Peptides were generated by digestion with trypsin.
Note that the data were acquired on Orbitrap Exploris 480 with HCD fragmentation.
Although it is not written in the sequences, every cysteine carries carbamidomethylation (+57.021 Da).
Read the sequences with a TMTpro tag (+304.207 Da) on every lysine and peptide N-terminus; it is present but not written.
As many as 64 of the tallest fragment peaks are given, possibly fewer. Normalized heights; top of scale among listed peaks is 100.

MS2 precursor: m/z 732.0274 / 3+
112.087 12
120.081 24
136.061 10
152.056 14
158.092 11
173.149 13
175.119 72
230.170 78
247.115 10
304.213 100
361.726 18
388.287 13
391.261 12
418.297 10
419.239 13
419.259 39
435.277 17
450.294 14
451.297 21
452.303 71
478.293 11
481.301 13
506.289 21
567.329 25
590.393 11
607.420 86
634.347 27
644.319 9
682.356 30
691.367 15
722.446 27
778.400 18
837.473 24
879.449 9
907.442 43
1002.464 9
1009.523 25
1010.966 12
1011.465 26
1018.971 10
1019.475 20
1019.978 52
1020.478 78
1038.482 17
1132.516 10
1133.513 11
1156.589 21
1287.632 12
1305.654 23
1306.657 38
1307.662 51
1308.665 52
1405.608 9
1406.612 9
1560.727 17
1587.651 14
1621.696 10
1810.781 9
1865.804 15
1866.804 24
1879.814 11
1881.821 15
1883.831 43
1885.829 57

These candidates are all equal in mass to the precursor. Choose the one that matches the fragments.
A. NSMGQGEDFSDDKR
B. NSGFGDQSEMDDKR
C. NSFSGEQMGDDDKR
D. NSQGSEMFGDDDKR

The answer is D, NSQGSEMFGDDDKR. b and y ions matched in the spectrum: 10 for A, 10 for B, 11 for C and 20 for D.

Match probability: 0.99
Interpreted peaks:
y1	175.119
y2	607.420
y2++	304.213
y3	722.446
y3++	361.726
y4	837.473
y4++	419.239
y6	1009.523
y7	1156.589
y8	1287.632
y8++	644.319
y11	1560.727
b1	419.259
b2	506.289
b3	634.347
b4	691.367
b5	778.400
b6	907.442
b7	1038.482
b12	1587.651
y1-NH3	158.092
y2-NH3	590.393
b7-H2O	1020.478
a1	391.261
a2	478.293
a6	879.449
immonium R-NH3	112.087
immonium F	120.081